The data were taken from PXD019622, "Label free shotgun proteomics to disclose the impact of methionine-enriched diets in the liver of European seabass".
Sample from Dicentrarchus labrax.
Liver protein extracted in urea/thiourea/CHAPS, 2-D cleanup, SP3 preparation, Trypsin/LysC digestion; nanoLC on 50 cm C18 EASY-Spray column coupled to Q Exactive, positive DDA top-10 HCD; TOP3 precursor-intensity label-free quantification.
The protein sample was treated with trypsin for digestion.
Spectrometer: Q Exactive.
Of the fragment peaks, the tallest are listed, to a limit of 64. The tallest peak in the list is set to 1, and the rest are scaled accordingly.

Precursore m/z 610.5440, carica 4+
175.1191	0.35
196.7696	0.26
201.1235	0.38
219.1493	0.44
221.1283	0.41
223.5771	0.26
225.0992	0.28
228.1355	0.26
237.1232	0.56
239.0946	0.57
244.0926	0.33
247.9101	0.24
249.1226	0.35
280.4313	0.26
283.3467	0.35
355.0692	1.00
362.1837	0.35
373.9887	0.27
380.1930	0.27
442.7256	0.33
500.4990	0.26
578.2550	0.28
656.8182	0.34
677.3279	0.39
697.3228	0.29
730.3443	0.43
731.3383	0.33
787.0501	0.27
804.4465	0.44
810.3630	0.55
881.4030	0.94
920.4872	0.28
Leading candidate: ELHSEVDAVFTYEDHLYMIK
Conf.: 0.90
Modified residues: none
Molecular formula: C111H163N25O35S
Calculated monoisotopic mass: 2438.1464 Da
Matched intensity: 32%
Backbone bonds with an ion: 6 of 19
Order taken from the database: E1-H3, S4-D7, T11-D14, H15-K20
Assignments:
362.18 b3-H2O+
380.19 b3+
578.26 b5-H2O+
656.82 y10++
677.33 b6-H2O+
730.34 y11++
804.45 y6+
810.36 b7+
881.40 b8+